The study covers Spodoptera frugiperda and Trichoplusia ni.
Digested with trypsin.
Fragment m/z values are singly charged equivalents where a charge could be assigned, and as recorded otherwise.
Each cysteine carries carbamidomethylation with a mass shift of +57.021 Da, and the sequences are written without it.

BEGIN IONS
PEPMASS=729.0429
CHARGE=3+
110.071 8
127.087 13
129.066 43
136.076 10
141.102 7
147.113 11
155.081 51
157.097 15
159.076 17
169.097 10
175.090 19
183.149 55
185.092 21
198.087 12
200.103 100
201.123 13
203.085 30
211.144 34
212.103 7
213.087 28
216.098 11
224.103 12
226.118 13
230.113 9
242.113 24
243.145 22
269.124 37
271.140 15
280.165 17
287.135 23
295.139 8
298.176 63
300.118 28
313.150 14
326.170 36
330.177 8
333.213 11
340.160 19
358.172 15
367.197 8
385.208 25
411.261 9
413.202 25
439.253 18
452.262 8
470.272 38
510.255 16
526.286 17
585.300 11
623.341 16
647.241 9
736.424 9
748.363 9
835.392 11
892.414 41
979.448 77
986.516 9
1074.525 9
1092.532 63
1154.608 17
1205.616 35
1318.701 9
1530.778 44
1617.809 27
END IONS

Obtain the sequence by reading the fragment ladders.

The precursor, m/z 729.0429 with charge state 3+, has neutral mass 2184.107 Da.

The y ladder begins at 19.018 (water plus a proton) and is read from the C-terminus:
y1 147.113: +128.095 = K
y3 333.213: +186.100 = possibly S + V
y4 470.272: +137.059 = H
y5 585.300: +115.028 = D
y6 748.363: +163.063 = Y
y7 835.392: +87.029 = S
y8 892.414: +57.022 = G
y9 979.448: +87.034 = S
y10 1092.532: +113.084 = L/I
y11 1205.616: +113.084 = L/I
y12 1318.701: +113.085 = L/I
y14 1530.778: +212.077 = possibly D + P
y15 1617.809: +87.031 = S
Interval from the last y ion to the full peptide (MH+): 567.31 = a stretch that the mass alone does not identify

b-ion ladder, read starting at the N-terminus, from a single proton (1.007):
b ion 129.066: +128.059 = possibly Q, or A + G
b ion 200.103: +71.037 = A
b ion 271.140: +71.037 = A
b ion 358.172: +87.032 = S

b 358.172 plus y 1617.809 differs from the neutral mass plus two protons by 210.14 = possibly L/I + P

Together the steps give <128.059>AAS<210.14>S<212.077>LLLSGSYDH<186.100>K, with each open stretch written as its mass. Each L may be isoleucine.

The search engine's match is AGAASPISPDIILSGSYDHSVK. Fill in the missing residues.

AG accounts for the 128.059 gap (calc. 128.059).
PI accounts for the 210.14 gap (calc. 210.137).
PD accounts for the 212.077 gap (calc. 212.080).
SV accounts for the 186.100 gap (calc. 186.100).
Calculated mass 2184.106 Da; observed 2184.107 Da.

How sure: very high, 99%
Matched peaks:
m/z 200.10: b3+
m/z 979.45: y9+
m/z 298.18: int SPI
m/z 1092.53: y10+
m/z 183.15: int PI-CO
m/z 1530.78: y14+
m/z 129.07: b2+
m/z 892.41: y8+
m/z 470.27: y4+
m/z 326.17: int PDI
m/z 1205.62: y11+
m/z 211.14: int PI
m/z 300.12: int SPD
m/z 213.09: int PD
m/z 1617.81: y15+
m/z 385.21: int SPIS
m/z 413.20: int ISPD
m/z 287.14: int GAAS
m/z 243.15: a4+
m/z 185.09: int SP
m/z 340.16: b5-H2O+
m/z 439.25: int PDII
m/z 280.17: int SPI-H2O
m/z 159.08: int AS
m/z 510.26: int PISPD
m/z 623.34: int PISPDI
m/z 271.14: b4+
m/z 358.17: b5+
m/z 157.10: int SP-CO
m/z 201.12: int IS
m/z 147.11: y1+
m/z 333.21: y3+
m/z 585.30: y5+
m/z 835.39: y7+
m/z 136.08: Imm-Y
m/z 748.36: y6+
m/z 1074.53: y10-H2O+
m/z 230.11: int AAS
m/z 1318.70: y12+
m/z 330.18: a5+
m/z 110.07: Imm-H
m/z 452.26: y4-H2O+
m/z 212.10: int AAS-H2O